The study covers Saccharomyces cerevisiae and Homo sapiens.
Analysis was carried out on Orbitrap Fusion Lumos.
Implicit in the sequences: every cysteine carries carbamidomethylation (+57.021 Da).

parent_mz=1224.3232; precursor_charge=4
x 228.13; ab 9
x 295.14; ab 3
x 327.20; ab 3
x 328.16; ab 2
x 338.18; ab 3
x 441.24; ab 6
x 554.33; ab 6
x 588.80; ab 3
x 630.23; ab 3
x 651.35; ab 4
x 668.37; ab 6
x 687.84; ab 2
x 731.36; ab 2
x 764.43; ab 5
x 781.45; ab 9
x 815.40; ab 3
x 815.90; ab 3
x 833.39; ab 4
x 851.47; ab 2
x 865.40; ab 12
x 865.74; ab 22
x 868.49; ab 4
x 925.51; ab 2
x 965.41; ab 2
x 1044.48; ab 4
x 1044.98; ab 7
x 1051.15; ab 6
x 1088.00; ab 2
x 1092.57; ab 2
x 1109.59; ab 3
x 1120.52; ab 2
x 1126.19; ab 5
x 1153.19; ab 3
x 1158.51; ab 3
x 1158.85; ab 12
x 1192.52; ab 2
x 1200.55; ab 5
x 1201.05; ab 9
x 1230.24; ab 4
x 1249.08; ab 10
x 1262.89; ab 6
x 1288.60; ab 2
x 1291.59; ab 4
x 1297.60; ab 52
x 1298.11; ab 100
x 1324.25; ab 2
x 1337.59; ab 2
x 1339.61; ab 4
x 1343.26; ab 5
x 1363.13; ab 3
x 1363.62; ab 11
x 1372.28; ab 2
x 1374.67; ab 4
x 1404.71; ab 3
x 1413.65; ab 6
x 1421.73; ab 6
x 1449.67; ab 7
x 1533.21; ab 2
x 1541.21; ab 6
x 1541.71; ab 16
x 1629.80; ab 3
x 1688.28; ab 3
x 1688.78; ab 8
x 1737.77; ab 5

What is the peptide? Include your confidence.
INVNINLSGPSPSQPQS(+79.97)PSATMPPPQSPSNCPASPTPAHFEKEYR
Reliability: strong, 90%
Not ruled out: n/a

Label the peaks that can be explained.
ion	m/z
b2	228.13
b3	327.20
internal-NVN	328.16
y2	338.18
b4	441.24
b5	554.33
y9 2+	588.80
b6-NH3	651.35
b6	668.37
y11 2+	687.84
y12 2+	731.36
b7-NH3	764.43
b7	781.45
y14 2+	815.40
y14 2+ 13C	815.90
y23 3+	865.40
y23 3+ 13C	865.74
b8	868.49
b9	925.51
y18 2+	1044.48
y18 2+ 13C	1044.98
y19 2+	1088.00
b11-NH3	1092.57
b11	1109.59
y31 3+	1158.51
y31 3+ 13C	1158.85
y21 2+	1200.55
y21 2+ 13C	1201.05
y22 2+	1249.08
y23-H2O 2+	1288.60
y23 2+	1297.60
y23 2+ 13C	1298.11
y24 2+	1363.13
y11	1374.67
b14-NH3	1404.71
y25 2+	1413.65
b14	1421.73
y28 2+	1541.21
y28 2+ 13C	1541.71
y14	1629.80
y31-H3PO4 2+	1688.28
y31-H3PO4 2+ 13C	1688.78

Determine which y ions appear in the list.
y2, y9, y11, y12, y14, y18, y19, y21, y22, y23, y24, y25, y28 and y31.

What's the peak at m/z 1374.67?
For m/z 1374.67, the assignment is y11: the last 11 residues (PTPAHFEKEYR), charge 1+.

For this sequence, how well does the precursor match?
The m/z should be 1224.3205 in theory, so the error is +2.2 ppm.

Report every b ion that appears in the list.
b2, b3, b4, b5, b6, b7, b8, b9, b11 and b14.